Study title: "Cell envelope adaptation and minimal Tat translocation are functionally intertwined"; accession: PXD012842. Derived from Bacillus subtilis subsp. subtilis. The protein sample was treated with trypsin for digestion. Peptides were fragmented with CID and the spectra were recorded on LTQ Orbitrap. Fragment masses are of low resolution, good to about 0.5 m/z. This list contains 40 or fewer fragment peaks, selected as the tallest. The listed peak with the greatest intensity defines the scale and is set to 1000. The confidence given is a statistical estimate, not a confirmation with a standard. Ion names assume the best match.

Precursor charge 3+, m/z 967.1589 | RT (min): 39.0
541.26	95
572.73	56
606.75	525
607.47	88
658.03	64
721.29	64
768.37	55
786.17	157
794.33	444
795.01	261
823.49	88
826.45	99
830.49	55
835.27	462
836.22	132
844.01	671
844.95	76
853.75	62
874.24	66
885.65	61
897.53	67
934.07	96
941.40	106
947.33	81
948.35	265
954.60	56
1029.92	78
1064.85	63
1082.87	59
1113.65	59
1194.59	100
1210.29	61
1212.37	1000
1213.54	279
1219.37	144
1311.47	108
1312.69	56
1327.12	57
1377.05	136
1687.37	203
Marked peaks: {"b5": 541.26, "b11^2+ or y10^2+": 606.75, "b14^2+": 795.01, "y7": 823.49, "b15-H2O^2+ or y14-H2O^2+": 835.27, "y14^2+ or b15^2+": 844.01, "b17-H2O^2+": 948.35, "b18-H2O^2+": 1029.92, "b10": 1113.65, "b11-H2O": 1194.59, "y10": 1212.37, "y10 isotope": 1213.54, "b21^2+": 1219.37, "y11": 1311.47, "b24^2+": 1377.05, "y14": 1687.37}
Putative peptide: NLSIIKESVEVN[+0.9840]NFVPEYLTFDAEK (0.30); alternatively NLSIIKESVEVNN[+0.9840]FVPEYLTFDAEK (0.30); alternatively N[+0.9840]LSIIKESVEVNNFVPEYLTFDAEK (0.15); alternatively something unlisted (0.25)
The fragments leave the site open.
Measured neutral mass: 2898.455 Da